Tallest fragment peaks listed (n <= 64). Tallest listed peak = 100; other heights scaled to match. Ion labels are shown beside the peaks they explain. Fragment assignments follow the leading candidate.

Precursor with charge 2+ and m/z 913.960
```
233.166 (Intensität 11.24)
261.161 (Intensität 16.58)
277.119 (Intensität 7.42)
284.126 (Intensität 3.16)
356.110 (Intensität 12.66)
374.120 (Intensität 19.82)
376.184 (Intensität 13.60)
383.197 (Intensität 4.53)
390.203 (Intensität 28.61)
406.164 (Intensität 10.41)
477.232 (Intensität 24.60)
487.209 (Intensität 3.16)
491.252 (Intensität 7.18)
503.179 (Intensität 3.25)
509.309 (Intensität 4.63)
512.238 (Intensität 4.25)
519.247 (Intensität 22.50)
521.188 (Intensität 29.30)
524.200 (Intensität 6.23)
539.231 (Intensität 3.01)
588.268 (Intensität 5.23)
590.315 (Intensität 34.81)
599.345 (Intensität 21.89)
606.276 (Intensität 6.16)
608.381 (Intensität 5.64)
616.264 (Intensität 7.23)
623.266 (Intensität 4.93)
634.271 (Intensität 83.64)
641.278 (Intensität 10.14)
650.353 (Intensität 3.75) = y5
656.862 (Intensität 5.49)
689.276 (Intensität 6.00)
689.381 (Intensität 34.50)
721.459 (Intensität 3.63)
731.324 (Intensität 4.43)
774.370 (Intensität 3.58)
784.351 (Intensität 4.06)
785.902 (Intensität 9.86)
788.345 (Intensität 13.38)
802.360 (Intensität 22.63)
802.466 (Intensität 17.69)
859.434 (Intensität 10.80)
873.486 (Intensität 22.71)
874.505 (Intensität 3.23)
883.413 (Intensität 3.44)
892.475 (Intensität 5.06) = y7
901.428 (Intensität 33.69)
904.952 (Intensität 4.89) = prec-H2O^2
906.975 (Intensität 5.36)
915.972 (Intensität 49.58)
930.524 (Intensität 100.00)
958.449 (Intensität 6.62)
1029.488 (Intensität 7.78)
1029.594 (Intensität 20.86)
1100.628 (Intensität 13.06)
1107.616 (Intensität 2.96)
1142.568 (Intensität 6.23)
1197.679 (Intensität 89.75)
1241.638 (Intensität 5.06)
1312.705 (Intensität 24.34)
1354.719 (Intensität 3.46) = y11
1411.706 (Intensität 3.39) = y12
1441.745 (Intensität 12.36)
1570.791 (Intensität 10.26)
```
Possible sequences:
* QC[+71.0371]IGTM[+15.9949]TIEIDFLQK	probable, 90%
PTMs: propionamide on C2 and oxidation on M6
Bond coverage: 4 of 14
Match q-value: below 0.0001
Taxon: Homo sapiens
Stretches of unproven order: Q1-I3, T5-I8, E9-I10, D11-K15

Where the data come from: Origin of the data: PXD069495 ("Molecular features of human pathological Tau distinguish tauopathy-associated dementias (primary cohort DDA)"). The sample was taken from Homo sapiens. Recorded for this sample: material: cerebral cortex; clinical group: chronic traumatic encephalopathy; extract: sarkosyl-insoluble fraction. Proteolytic enzyme: trypsin. Mass spectrometer: timsTOF Pro.